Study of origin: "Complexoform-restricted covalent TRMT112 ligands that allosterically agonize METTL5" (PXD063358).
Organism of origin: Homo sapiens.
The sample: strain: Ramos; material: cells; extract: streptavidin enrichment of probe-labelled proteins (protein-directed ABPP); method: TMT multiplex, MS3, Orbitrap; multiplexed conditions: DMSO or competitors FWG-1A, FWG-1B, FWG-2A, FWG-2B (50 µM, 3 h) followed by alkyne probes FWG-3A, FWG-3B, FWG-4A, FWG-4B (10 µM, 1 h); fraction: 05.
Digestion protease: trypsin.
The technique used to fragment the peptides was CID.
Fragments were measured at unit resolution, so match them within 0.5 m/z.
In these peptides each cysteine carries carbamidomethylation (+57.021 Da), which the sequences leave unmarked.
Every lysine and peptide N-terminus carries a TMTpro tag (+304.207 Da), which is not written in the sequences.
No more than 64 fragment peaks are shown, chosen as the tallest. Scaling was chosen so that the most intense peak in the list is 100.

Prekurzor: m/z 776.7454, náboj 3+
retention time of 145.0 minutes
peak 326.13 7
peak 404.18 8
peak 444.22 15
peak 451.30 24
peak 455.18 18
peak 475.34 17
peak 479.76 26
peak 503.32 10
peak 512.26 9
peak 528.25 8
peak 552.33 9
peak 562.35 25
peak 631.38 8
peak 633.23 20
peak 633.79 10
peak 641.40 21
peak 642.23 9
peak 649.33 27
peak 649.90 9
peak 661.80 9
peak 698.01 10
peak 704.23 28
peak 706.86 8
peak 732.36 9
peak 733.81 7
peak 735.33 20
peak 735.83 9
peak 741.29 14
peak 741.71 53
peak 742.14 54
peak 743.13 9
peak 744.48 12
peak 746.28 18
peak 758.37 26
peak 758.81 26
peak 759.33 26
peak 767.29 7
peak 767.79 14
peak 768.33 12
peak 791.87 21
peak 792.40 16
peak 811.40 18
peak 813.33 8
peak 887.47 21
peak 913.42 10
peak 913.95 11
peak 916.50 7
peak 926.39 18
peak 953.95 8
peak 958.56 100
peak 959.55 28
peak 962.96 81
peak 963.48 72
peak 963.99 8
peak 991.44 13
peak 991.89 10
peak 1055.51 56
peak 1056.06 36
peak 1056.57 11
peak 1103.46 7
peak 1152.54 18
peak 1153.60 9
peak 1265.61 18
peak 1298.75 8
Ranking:
- GLSPLDAPELDGLDQVGQIS | 99%
Mass error: -1.6 ppm | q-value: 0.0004 | Protein match: Liprin-beta-2 (PPFIBP2, Q8ND30) | Residues: 857-876 | Observed mass: 2327.214 Da
Matched peaks:
m/z 404.18: y(4)
m/z 475.34: b(2)
m/z 503.32: y(5)
m/z 562.35: b(3)
m/z 631.38: y(6) or a(4)
m/z 641.40: b(4)-H2O
m/z 642.23: b(4)-H2O 13C
m/z 649.33: b(10)²⁺
m/z 698.01: b(11)-H2O²⁺
m/z 706.86: b(11)²⁺
m/z 735.33: b(12)²⁺
m/z 744.48: a(5)
m/z 746.28: y(7)
m/z 791.87: b(13)²⁺
m/z 887.47: b(6)
m/z 913.95: b(15)²⁺
m/z 916.50: y(9)
m/z 953.95: b(16)-H2O²⁺
m/z 958.56: b(7)
m/z 959.55: b(7) 13C
m/z 962.96: b(16)²⁺
m/z 991.44: b(17)²⁺
m/z 1055.51: b(18)²⁺ or b(8)